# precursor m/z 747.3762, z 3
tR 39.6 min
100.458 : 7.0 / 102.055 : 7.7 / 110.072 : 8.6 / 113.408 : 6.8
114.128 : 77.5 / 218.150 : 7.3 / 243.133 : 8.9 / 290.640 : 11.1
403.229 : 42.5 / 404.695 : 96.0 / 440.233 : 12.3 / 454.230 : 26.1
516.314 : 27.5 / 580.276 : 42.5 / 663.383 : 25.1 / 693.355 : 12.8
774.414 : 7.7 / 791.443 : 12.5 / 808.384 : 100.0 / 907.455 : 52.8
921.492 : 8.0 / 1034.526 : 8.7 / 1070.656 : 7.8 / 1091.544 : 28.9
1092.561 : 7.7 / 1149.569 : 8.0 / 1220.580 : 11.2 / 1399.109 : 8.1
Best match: IFSPHEPVLEEPADRHPNR
Estimated confidence: 60%
Precursor neutral mass: 2239.107 Da
Peaks accounted for:
110.072,immonium H
404.695,b7++
454.230,b8++
808.384,b7
907.455,b8
1149.569,b10
1220.580,y10

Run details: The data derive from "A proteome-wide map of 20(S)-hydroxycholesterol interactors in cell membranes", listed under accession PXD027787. Biological source: Mus musculus. Recorded for this sample: strain: NIH3T3; material: cell lysate; extract: biotinylated 20(S)-hydroxycholesterol probe pulldown. The sample was digested using trypsin. The peptide ions were fragmented by HCD.